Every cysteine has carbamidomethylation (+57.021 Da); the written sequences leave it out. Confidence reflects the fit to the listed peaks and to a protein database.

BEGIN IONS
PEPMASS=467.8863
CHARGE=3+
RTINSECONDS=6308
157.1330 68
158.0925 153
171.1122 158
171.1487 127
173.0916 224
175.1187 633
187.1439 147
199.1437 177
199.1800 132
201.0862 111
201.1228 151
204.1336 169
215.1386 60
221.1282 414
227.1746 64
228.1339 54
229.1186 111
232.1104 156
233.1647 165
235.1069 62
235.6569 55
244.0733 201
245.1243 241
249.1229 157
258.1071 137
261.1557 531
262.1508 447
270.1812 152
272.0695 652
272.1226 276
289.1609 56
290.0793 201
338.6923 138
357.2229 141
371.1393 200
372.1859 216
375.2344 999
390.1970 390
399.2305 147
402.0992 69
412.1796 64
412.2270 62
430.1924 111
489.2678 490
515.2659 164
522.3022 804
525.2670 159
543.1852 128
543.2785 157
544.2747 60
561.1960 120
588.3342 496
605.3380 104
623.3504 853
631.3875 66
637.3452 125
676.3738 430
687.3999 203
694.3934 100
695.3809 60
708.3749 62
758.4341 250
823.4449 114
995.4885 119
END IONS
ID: ECVGDFATFISR - very high
Elemental formula: C61H92N16O20S; Calculated monoisotopic mass: 1400.6395 Da; Precursor error: -1.7 ppm; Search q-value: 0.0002; Species: Ruegeria pomeroyi; Residues the ladder does not order: E1-C2, V3-D5
Ion assignments: {"y3": 375.2344, "y5": 623.3504, "y4": 522.3022, "b2-H2O": 272.0695, "y1": 175.1187, "y2": 262.1508, "y6-H2O": 676.3738, "internal-TF-CO": 221.1282, "internal-VGD": 272.1226, "y2-NH3": 245.1243, "b2": 290.0793, "b3-H2O": 371.1393, "internal-TF": 249.1229, "y1-NH3": 158.0925, "internal-IS": 201.1228, "y3-H2O": 357.2229, "y6-H2O(2+)": 338.6923, "b5-H2O": 543.1852, "b5": 561.1960, "y9-H2O": 995.4885, "y7-H2O": 823.4449, "y5-H2O": 605.3380, "y6": 694.3934, "y7-H2O(2+)": 412.2270}
Probably co-isolated: TAAEGLVAVVVEGGK, charge 3, m/z 467.26; its peaks: b2 173.0916, y2 204.1336, y3 261.1557, y4 390.1970, b5 430.1924, y5 489.2678, b6 543.2785, y6 588.3342, y7 687.3999, y8 758.4341

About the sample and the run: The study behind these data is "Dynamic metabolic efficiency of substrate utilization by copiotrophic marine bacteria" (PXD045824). Organisms in this study: Alteromonas macleodii and Ruegeria pomeroyi DSS-3. Sample conditions: strain: DSS-3; material: cells; medium: acetate. Protease used: trypsin. What were the spectra measured on? Orbitrap Fusion.